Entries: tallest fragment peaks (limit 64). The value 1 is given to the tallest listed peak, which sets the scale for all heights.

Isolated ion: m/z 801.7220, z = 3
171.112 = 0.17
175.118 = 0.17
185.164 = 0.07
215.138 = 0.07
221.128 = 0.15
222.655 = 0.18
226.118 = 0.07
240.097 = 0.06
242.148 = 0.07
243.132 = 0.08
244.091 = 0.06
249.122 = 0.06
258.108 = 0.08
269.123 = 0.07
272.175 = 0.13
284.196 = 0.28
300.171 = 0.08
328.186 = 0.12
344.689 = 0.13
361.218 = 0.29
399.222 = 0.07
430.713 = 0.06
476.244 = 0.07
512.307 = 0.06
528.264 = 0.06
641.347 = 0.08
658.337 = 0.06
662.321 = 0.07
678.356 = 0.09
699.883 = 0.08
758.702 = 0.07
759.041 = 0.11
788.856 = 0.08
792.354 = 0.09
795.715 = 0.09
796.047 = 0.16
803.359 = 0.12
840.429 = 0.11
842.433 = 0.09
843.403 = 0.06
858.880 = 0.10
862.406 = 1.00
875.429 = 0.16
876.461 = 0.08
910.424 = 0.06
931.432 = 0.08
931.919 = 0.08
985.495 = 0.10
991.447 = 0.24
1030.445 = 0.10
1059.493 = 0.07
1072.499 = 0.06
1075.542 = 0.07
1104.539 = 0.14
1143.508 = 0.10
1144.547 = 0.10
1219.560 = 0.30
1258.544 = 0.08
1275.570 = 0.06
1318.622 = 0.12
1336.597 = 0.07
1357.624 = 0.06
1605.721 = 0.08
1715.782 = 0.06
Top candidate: ERWLLEGTPSSASEGDEDLRR - 90%
PTMs: none
Calculated monoisotopic mass: 2402.1462 Da
Precursor mass error: -0.9 ppm
Explained intensity: 16%
Backbone bonds with an ion: 6 of 20
Measured neutral mass: 2402.144 Da
Order not fixed by the main ion series: R2-E6, G7-E14, G15-D16, E17-D18, L19-R20
Fragment annotation:
ion	m/z
y3++	222.655
y1	175.118
precursor-NH3+++	796.047
y5++	344.689
y20+++ isotope	759.041
precursor-H2O+++	795.715
y15++	788.856
y20+++	758.702
b2-NH3	269.123
y7++	430.713
b16	1715.782
Apparently also in the isolation window: AVLVDLEPGTMDSVR/2 at m/z 801.42, with b2 171.112, b3 284.196, y3 361.218, y4 476.244, y8 862.406, y9 991.447, y11 1219.560, y12 1318.622

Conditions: Species listed for the study: Macaca mulatta and Rattus norvegicus. The sample: material: dorsolateral prefrontal cortex; time: 25.3 years of age; age group: aged; extract: heat-stable fraction, total lysate (unenriched). The digesting enzyme was trypsin. MS used: Q Exactive.